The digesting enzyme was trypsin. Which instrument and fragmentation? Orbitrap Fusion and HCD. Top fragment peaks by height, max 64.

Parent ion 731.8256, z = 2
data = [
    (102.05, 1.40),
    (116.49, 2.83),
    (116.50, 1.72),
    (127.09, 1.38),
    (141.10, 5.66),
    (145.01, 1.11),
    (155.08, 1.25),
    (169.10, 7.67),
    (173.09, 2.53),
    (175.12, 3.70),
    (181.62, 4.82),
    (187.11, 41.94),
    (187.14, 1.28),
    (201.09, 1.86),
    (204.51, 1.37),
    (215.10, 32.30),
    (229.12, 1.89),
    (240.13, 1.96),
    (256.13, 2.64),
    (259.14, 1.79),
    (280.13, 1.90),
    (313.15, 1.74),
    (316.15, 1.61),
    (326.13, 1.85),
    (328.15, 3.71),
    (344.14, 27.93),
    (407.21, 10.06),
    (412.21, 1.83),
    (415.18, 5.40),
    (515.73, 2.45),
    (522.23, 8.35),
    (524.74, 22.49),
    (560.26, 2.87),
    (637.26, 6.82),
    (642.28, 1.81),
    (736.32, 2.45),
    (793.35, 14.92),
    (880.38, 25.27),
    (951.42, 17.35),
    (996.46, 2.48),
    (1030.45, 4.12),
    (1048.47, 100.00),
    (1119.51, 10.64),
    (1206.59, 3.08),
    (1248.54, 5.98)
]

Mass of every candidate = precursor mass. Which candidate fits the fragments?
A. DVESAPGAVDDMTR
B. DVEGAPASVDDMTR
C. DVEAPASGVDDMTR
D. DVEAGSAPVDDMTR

Option C, DVEAPASGVDDMTR. b and y ions matched in the spectrum: 10 for A, 10 for B, 15 for C and 13 for D.

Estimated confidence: 99%
Ion assignments:
175.12,y1
407.21,y3
522.23,y4
637.26,y5
793.35,y7
880.38,y8
951.42,y9
1048.47,y10
524.74,y10(2+)
1119.51,y11
560.26,y11(2+)
1248.54,y12
215.10,b2
344.14,b3
415.18,b4
259.14,y2-NH3
515.73,y10-H2O(2+)
326.13,b3-H2O
187.11,a2
316.15,a3
141.10,internal-AP-CO
169.10,internal-AP
173.09,internal-EA-CO
201.09,internal-EA
229.12,internal-VE
240.13,internal-APA
256.13,internal-PAS
313.15,internal-PASG
102.05,immonium E